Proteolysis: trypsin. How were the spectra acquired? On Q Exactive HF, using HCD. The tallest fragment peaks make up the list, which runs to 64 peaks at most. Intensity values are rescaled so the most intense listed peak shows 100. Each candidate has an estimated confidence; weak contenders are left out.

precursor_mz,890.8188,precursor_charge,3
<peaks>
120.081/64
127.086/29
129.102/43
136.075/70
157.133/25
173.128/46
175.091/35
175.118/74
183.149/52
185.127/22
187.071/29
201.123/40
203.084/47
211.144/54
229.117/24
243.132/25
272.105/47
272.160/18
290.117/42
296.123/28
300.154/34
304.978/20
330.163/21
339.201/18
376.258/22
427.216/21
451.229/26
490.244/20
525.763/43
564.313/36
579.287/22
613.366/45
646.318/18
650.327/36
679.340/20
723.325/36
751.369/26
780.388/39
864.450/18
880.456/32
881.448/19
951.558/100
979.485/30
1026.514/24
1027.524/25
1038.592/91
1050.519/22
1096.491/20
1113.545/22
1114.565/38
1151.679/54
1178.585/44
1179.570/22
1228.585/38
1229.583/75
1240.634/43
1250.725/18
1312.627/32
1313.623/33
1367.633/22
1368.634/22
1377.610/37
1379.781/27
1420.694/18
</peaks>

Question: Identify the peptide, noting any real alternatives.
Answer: HQELAATLDAQIEVLSPLQPVLER
Estimated confidence: near certain, 99%

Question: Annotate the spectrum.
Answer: [(175.12, "y(1)"), (300.15, "int(LDA)"), (330.16, "int(TLD)"), (339.20, "int(PLQ)"), (490.24, "b(9)^2"), (525.76, "b(10)^2"), (579.29, "b(5)"), (613.37, "y(5)"), (650.33, "b(6)"), (751.37, "b(7)"), (864.45, "b(8)"), (951.56, "y(8)"), (979.49, "b(9)"), (1038.59, "y(9)"), (1050.52, "b(10)"), (1151.68, "y(10)"), (1178.59, "b(11)"), (1250.73, "y(11)"), (1379.78, "y(12)"), (1420.69, "b(13)")]